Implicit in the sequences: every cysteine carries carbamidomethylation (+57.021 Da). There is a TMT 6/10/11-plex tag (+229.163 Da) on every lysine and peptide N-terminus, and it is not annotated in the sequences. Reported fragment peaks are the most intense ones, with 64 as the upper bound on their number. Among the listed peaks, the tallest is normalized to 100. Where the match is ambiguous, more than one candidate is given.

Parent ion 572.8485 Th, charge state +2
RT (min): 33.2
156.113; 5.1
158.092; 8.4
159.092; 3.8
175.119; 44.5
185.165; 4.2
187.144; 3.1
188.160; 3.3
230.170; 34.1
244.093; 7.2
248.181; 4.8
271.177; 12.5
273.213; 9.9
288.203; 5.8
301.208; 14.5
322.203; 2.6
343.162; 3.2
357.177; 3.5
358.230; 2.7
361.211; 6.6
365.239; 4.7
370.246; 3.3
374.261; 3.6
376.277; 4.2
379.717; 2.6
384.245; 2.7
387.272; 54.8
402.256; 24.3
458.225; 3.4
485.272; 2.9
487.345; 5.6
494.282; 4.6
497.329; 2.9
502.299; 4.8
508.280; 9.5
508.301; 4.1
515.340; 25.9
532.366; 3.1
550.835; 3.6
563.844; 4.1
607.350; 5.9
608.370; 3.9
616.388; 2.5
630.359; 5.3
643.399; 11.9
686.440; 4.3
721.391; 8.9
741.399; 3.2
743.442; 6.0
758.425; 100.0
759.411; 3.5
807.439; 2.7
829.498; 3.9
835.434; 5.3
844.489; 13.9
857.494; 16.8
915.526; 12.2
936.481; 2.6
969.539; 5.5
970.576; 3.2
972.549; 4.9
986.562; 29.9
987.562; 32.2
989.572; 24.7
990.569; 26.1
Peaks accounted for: y1 +R = 175.12; y2 +L = 288.20; y3 +V = 387.27; y4 +D = 502.30; y5 +Q = 630.36; y6 +I = 743.44; y7 +T = 844.49; b1 +A = 301.21; b2 +T = 402.26; b3 +I = 515.34; b4 +Q = 643.40; b5 +D = 758.43; b6 +V = 857.49; b7 +L = 970.58; y1-NH3 = 158.09; y2-NH3 = 271.18; y3-NH3 = 370.25; y4-NH3 = 485.27; b2-H2O = 384.25; b3-H2O = 497.33; b5-NH3 = 741.40; a1 = 273.21; a2 = 374.26; a3 = 487.35; a6 = 829.50; precursor-H2O 2+ = 563.84; internal-QD = 244.09; internal-QDV = 343.16; internal-IQD = 357.18; internal-TIQD = 458.23; intact tag = 230.17
Ranking: {"ATIQDVLR": "70%", "ATLQDVIR": "30%"}
Observed mass: 1143.682 Da

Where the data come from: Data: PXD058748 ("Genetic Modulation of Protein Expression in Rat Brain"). Species: Rattus norvegicus. The digestion used trypsin. MS instrument: Orbitrap Fusion | fragmentation: HCD.